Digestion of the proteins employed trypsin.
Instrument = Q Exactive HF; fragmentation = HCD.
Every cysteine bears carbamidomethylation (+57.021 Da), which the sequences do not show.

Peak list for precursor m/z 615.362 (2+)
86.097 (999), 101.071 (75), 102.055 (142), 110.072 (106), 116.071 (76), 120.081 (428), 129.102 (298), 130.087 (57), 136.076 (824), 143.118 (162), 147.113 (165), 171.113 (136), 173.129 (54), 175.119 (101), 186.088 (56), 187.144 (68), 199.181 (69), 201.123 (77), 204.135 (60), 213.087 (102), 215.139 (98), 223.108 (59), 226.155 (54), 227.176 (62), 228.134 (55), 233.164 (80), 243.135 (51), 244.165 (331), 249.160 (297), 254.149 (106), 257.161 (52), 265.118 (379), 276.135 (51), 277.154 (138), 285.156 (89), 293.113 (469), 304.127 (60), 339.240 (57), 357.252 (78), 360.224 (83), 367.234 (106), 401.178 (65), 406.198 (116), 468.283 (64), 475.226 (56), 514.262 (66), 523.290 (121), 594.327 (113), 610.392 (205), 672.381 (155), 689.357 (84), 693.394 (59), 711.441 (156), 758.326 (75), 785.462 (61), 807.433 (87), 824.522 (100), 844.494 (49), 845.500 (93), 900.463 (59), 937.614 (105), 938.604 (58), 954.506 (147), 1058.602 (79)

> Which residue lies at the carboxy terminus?
Lysine [K].

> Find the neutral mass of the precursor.
Neutral mass = 2 × (m/z − 1.00728) = 1228.709 Da.

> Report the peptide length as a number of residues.
Peptide length = 11 residues.

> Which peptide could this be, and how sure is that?
YELLTPGVIPK
Match probability: 0.99

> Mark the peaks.
86.097 -> immonium L/I | 102.055 -> immonium E | 129.102 -> y1-H2O | 130.087 -> y1-NH3 | 136.076 -> immonium Y | 147.113 -> y1 | 187.144 -> internal LT-CO | 199.181 -> internal LL-CO | 215.139 -> internal LT | 226.155 -> y2-H2O | 227.176 -> internal LL | 243.135 -> internal EL | 244.165 -> y2 | 254.149 -> internal PGV | 265.118 -> a2 | 293.113 -> b2 | 339.240 -> y3-H2O | 357.252 -> y3 | 367.234 -> internal PGVI | 406.198 -> b3 | 610.392 -> y6 | 711.441 -> y7 | 824.522 -> y8 | 937.614 -> y9

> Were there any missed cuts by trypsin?
Zero.

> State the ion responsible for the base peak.
The ion immonium L/I gives the peak at m/z 86.097; it corresponds to the immonium ion of leucine or isoleucine.